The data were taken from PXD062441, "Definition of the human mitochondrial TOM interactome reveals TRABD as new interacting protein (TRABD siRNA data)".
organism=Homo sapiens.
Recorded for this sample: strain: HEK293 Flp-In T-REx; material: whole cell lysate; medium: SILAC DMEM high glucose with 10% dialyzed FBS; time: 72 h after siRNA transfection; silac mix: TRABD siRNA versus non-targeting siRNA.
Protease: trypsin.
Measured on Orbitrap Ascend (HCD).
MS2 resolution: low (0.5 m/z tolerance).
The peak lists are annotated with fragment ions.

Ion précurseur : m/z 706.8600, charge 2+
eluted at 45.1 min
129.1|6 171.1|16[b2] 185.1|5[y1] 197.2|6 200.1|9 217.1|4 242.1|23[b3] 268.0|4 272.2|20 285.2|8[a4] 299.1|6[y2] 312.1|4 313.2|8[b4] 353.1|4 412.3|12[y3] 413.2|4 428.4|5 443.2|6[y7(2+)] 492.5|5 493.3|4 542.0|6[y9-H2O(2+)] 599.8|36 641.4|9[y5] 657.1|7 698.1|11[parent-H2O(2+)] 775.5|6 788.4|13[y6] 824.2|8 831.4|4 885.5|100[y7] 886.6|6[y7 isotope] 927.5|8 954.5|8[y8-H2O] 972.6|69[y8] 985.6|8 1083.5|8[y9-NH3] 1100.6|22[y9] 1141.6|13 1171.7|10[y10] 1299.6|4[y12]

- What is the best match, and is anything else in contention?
  1. LGAAQSPFNDLNR[+10.0083] [very high]

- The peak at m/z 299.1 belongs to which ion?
  The identity of the m/z 299.1 peak is y2: the last 2 residues (NR), charge 1+.